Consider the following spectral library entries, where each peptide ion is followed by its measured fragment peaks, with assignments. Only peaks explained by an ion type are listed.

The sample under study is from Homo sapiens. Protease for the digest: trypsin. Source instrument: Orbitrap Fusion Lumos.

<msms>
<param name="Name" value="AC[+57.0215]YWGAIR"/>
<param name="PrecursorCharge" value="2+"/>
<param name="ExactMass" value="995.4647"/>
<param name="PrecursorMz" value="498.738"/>
<mzs>136.075 159.091 175.118 204.079 232.075 395.137 416.261 602.339 765.403</mzs>
<intensities>43 7 37 16 38 6 45 76 100</intensities>
<ion>"imm Y" "imm W" "y1" "a2" "b2" "b3" "y4" "y5" "y6"</ion>
</msms>
ID confidence: confident

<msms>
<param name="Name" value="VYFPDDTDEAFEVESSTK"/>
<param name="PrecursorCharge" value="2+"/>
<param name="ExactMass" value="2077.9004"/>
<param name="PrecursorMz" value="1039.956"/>
<mzs>213.086 235.143 263.139 328.113 335.190 422.225 429.163 551.267 650.336 761.368 779.380 835.358 908.892 926.440 997.481 1126.535 1241.551 1342.611 1457.647 1572.642 1669.696</mzs>
<intensities>12 100 88 26 6 23 11 20 23 8 18 31 23 25 27 23 20 21 14 18 60</intensities>
<ion>"int. PD" "a2" "b2" "int. PDD" "y3" "y4" "int. PDDT" "y5" "y6" "y7-H2O" "y7" "y15 2+" "y16 2+" "y8" "y9" "y10" "y11" "y12" "y13" "y14" "y15"</ion>
</msms>
ID confidence: confident

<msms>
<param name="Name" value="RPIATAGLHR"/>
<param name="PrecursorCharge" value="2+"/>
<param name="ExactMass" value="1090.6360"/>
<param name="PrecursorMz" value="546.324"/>
<mzs>110.071 112.086 157.108 158.092 175.118 295.151 459.269 468.276 537.320 537.814 654.364 667.394 725.404 752.480 780.474 838.487 889.534 900.505 917.531 935.542</mzs>
<intensities>9 4 27 3 46 5 4 8 33 100 3 3 5 6 13 4 7 5 32 48</intensities>
<ion>"imm H" "imm R-NH3" "y1-H2O" "y1-NH3" "y1" "y2-NH3" "b9 2+" "y9 2+" "p-H2O 2+" "p-NH3 2+" "y6" "b7" "y7" "a8" "b8" "y8" "a9" "b9-NH3" "b9" "y9"</ion>
</msms>
ID confidence: confident

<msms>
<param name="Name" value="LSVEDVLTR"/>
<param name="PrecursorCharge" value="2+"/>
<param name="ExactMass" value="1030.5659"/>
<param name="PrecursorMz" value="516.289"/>
<mzs>159.112 173.128 175.118 183.112 187.108 197.128 201.123 215.139 229.118 282.181 389.250 488.322 603.343 714.377 732.388 831.455 918.487</mzs>
<intensities>15 33 18 8 8 11 49 19 13 16 19 34 68 8 100 86 84</intensities>
<ion>"int. SV-CO" "a2" "y1" "b2-H2O" "int. SV" "int. LT-H2O" "b2" "int. LT" "int. VE" "b3-H2O" "y3" "y4" "y5" "y6-H2O" "y6" "y7" "y8"</ion>
</msms>
ID confidence: confident